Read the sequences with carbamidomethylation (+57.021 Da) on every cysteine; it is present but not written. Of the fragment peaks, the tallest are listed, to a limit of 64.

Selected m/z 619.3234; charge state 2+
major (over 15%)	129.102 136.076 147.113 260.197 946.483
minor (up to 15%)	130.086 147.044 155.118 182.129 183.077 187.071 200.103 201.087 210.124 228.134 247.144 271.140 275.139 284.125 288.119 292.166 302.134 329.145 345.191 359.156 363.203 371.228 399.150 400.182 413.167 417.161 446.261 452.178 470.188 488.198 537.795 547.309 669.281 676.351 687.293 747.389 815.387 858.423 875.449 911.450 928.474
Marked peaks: {"129.102": "y1-H2O", "130.086": "y1-NH3", "136.076": "imm. Y", "147.113": "y1", "183.077": "internal-AE-H2O", "187.071": "internal-GE", "200.103": "internal-AQ", "201.087": "internal-AE", "260.197": "y2", "271.140": "internal-AQA", "275.139": "b2-NH3", "284.125": "internal-AET-H2O", "288.119": "internal-ETG", "292.166": "b2", "302.134": "internal-AET", "329.145": "internal-QAE", "345.191": "b3-H2O", "359.156": "internal-AETG", "363.203": "b3", "371.228": "y3-H2O", "400.182": "internal-AQAE", "417.161": "internal-ETGE", "446.261": "y4", "537.795": "y10^2+", "547.309": "y5", "676.351": "y6", "747.389": "y7", "858.423": "y8-NH3", "875.449": "y8", "928.474": "y9-H2O", "946.483": "y9"}
Suggested sequence: YKAQAETGEIK
How sure: 99%
Monoisotopic mass: 1236.6350 Da
Mass error: -2.2 ppm
Intensity explained: 87%
Cleavages seen: 9 of 10
Precursor neutral mass: 1236.632 Da
Residues whose order the peaks leave open: G8-E9

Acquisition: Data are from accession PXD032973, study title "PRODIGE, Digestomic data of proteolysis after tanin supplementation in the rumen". The sample originates from Medicago x varia. Protease digestion: not performed.